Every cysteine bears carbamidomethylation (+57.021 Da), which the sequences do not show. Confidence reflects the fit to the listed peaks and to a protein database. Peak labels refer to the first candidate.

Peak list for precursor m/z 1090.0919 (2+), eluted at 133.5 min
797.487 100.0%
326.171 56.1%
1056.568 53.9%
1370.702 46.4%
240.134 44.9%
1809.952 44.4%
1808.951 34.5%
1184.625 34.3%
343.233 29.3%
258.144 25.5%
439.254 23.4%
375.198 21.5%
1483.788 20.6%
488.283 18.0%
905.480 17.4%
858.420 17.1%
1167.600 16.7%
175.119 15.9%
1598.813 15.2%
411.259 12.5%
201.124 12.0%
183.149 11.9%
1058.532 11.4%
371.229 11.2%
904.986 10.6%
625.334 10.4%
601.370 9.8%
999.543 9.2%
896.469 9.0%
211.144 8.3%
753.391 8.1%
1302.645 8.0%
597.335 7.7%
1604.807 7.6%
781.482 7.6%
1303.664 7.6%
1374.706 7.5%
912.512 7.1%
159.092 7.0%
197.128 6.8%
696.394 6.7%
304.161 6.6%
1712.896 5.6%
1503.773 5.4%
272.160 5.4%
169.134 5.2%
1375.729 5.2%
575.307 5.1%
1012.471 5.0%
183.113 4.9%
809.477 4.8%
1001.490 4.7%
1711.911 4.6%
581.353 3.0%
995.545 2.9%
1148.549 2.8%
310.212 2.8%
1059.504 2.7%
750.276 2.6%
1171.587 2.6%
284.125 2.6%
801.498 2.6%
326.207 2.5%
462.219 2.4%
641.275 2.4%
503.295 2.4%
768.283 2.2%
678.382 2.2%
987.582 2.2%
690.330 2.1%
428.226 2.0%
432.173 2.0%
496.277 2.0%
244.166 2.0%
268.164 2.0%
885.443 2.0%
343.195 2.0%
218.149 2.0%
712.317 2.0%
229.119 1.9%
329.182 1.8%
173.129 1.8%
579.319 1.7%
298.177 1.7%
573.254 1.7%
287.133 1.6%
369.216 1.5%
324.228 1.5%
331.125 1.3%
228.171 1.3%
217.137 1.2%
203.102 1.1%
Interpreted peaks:
y7: 797.487
int PLD: 326.171
y10: 1056.568
y12: 1370.702
b3-H2O: 240.134
y16 isotope: 1809.952
y16: 1808.951
y11: 1184.625
a4: 343.233
b3: 258.144
int LPLD: 439.254
y3: 375.198
y13: 1483.788
y4: 488.283
y16 2+ isotope: 905.480
y11-NH3: 1167.600
y1: 175.119
y14: 1598.813
b2: 201.124
int LP-CO: 183.149
b4: 371.229
y16 2+: 904.986
int PLDLW: 625.334
y5: 601.370
y9: 999.543
y16-NH3 2+: 896.469
int LP: 211.144
int PLDLWQ: 753.391
a8: 781.482
y8: 912.512
Imm-W: 159.092
int PV: 197.128
b7: 696.394
y2: 304.161
int TGL: 272.160
int PV-CO: 169.134
b2-H2O: 183.113
b8: 809.477
y15: 1711.911
b9: 995.545
int PVL: 310.212
b7-H2O: 678.382
int LWQ: 428.226
int GLP: 268.164
int LD: 229.119
a2: 173.129
y2-NH3: 287.133
int TGLP: 369.216
int LPL: 324.228
Suggested sequence: VTGLPLDLWQGSDPVLLAER
Posterior probability: 99%
Not ruled out: nothing close
Mods: none
Matched intensity: 82%
Bonds covered: 17 of 19
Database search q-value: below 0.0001
Protein: Antifreeze glycopeptide polyprotein (SPO1633, Q5LSY1)
Location: 66-85
Taxon: Ruegeria pomeroyi
Observed mass: 2178.169 Da
Stretches of unproven order: V1-T2, P14-V15
Probably co-isolated: FATSDDMPVSAVMTTNDLAMLAEPADLDEAK (3+, m/z 1090.50): y2 218.149, y4 462.219, y5 575.307, y6 690.330, b7 768.283, y8 858.420, y11 1171.587

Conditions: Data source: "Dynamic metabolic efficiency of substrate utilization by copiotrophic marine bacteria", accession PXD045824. The study's record names Alteromonas macleodii and Ruegeria pomeroyi DSS-3. Sample conditions: strain: DSS-3; material: cells; medium: acetate. Peptides were produced with trypsin as the protease. Instrument | Orbitrap Fusion.